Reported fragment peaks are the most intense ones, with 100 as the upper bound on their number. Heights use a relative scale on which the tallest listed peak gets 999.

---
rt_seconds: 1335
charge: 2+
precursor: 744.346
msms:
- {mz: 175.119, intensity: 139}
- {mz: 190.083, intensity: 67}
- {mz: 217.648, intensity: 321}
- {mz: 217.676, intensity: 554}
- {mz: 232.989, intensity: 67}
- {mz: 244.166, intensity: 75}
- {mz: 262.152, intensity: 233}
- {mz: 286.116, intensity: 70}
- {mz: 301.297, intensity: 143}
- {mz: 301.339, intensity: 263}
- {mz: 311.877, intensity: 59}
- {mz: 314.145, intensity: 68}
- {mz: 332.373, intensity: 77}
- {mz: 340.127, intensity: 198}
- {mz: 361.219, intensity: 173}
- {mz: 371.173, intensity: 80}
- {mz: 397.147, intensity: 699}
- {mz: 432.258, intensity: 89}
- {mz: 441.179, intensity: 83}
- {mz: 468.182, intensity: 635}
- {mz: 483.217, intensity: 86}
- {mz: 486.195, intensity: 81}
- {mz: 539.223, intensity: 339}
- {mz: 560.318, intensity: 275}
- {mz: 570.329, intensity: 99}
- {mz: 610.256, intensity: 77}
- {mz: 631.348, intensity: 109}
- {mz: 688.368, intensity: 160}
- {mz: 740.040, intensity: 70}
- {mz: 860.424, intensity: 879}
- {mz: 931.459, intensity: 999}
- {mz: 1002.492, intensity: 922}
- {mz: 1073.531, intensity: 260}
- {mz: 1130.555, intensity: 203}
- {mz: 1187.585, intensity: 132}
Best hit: EGGGGGAAADGGAGAAVSR
Confidence in the match: 99%
Mods: none; Calculated monoisotopic mass: 1486.6760 Da; Intensity explained: 75%; Backbone bonds with an ion: 13 of 18; Measured neutral mass: 1486.677 Da
Labelled peaks:
175.119 y1
262.152 y2
361.219 y3
432.258 y4
560.318 y6
631.348 y7
688.368 y8
860.424 y10
931.459 y11
1002.492 y12
1073.531 y13
1130.555 y14
1187.585 y15
486.195 b7
340.127 b5-H2O
397.147 b6-H2O
468.182 b7-H2O
539.223 b8-H2O
610.256 b9-H2O

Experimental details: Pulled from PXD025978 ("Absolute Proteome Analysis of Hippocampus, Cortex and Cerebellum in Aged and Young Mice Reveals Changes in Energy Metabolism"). The sample material stems from Mus musculus. Conditions of this sample: strain: C57BL/10J; extract: SDS lysate, MED FASP LysC and trypsin digest. The proteins had been digested by trypsin. Run on Q Exactive HF, fragmented with HCD.